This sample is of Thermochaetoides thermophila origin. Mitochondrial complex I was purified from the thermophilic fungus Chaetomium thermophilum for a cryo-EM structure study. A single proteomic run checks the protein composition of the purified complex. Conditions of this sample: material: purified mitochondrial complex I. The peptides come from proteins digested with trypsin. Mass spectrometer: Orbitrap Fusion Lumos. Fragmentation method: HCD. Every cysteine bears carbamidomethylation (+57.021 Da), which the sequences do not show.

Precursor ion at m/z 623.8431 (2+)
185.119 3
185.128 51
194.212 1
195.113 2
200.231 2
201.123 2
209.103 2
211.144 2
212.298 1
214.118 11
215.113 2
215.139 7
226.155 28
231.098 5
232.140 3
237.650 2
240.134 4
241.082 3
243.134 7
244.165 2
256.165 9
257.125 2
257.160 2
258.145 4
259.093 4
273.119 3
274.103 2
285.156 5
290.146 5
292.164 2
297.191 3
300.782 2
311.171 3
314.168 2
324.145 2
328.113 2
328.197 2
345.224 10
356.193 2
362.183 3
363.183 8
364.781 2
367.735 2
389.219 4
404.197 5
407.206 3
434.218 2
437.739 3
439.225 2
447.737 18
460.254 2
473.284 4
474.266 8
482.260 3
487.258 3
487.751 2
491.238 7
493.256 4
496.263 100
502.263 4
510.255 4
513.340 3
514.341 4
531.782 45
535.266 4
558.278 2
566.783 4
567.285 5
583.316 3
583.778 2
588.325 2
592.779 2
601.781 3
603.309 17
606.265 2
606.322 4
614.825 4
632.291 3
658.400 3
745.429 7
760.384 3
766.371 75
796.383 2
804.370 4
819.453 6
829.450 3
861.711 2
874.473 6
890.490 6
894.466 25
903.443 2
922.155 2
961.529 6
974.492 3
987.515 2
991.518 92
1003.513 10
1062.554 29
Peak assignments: 185.128 b2, 215.113 y2-NH3, 215.139 internal EL-CO, 226.155 internal PK, 231.098 internal EE-CO, 232.140 y2, 241.082 internal EE-H2O, 243.134 internal EL, 256.165 b3, 259.093 internal EE, 292.164 internal KY, 297.191 internal APK, 328.197 y3-NH3, 345.224 y3, 389.219 internal PKY, 439.225 y7-NH3²⁺, 447.737 y7²⁺, 460.254 internal APKY, 474.266 y4, 487.258 y8-H2O²⁺, 487.751 y8-NH3²⁺, 496.263 y8²⁺, 531.782 y9²⁺, 588.325 y10²⁺, 603.309 y5, 760.384 internal PKYEEL, 766.371 y6, 894.466 y7, 974.492 y8-NH3, 991.518 y8, 1062.554 y9
Suggested sequence: ALAPKYEELGR
ID confidence: 0.99
Modified residues: none; Elemental formula: C56H91N15O17; Precursor error: -0.1 ppm; Explained intensity: 71%; Bonds covered: 9 of 10; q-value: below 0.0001; From protein: Protein disulfide-isomerase (CTHT_0067360, G0SGS2); Position in protein: 390-400; Precursor neutral mass: 1245.672 Da; Residues the ladder does not order: G10-R11
Probably co-isolated: AAAAAASNAVSITK (2+, m/z 623.34): 214.118 b3, 285.156 b4, 356.193 b5, 819.453 y8, 890.490 y9, 961.529 y10